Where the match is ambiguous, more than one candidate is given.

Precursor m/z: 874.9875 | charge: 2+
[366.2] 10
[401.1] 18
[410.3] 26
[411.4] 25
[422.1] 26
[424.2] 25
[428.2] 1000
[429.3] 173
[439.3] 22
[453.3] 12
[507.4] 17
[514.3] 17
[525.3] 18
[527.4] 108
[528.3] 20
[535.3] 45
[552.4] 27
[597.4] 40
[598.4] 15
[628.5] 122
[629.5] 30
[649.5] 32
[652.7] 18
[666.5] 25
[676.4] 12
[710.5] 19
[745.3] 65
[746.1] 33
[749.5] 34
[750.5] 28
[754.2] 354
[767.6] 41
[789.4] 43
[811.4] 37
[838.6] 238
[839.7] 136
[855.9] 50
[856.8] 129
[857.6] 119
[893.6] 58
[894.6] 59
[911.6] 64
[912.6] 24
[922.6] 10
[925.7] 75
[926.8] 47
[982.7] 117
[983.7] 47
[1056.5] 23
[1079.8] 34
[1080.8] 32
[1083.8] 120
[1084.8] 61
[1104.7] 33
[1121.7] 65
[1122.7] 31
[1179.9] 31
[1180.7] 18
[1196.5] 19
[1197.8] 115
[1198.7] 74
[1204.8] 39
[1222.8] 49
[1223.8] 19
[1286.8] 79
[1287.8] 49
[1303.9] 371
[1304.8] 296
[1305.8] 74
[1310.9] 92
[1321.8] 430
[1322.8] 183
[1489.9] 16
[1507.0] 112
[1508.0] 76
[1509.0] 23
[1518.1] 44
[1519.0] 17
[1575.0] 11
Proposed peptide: (+57.02)-GQPVLNTGSPITVPVGR
Posterior probability: 0.70
Peak labels:
y(4)-18	410.3
y(4)	428.2
y(4) M+1	429.3
b(4)	439.3
y(5)	527.4
y(5) M+1	528.3
b(5)-17	535.3
b(5)	552.4
y(6)	628.5
y(6) M+1	629.5
b(6)-17	649.5
b(6)	666.5
b(7)-18	749.5
y(15)(2+)	754.2
b(7)	767.6
y(8)	838.6
y(8) M+1	839.7
b(9)-18	893.6
b(9)-17	894.6
b(9)	911.6
b(9) M+1	912.6
y(9)	925.7
y(9) M+1	926.8
y(10)	982.7
y(10) M+1	983.7
y(11)	1083.8
y(11) M+1	1084.8
b(11)-17	1104.7
b(11)	1121.7
b(11) M+1	1122.7
y(12)-18	1179.9
y(12)	1197.8
y(12) M+1	1198.7
b(12)-18	1204.8
b(12)	1222.8
b(12) M+1	1223.8
b(13)-18	1303.9
y(13)	1310.9
b(13)	1321.8
b(13) M+1	1322.8
y(15)	1507.0
y(15) M+1	1508.0
b(15)	1518.1
b(15) M+1	1519.0
b(16)	1575.0

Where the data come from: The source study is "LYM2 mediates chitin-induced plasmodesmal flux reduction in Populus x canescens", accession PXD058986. The sample analysed here came from Populus tremula x Populus alba. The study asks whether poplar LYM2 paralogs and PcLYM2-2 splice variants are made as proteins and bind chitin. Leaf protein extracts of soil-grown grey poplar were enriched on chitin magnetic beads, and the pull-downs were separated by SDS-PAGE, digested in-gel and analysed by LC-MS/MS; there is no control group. The protein sample was treated with trypsin for digestion. MS/MS acquired on LTQ Orbitrap Velos. Expect fragment mass errors of up to 0.5 m/z.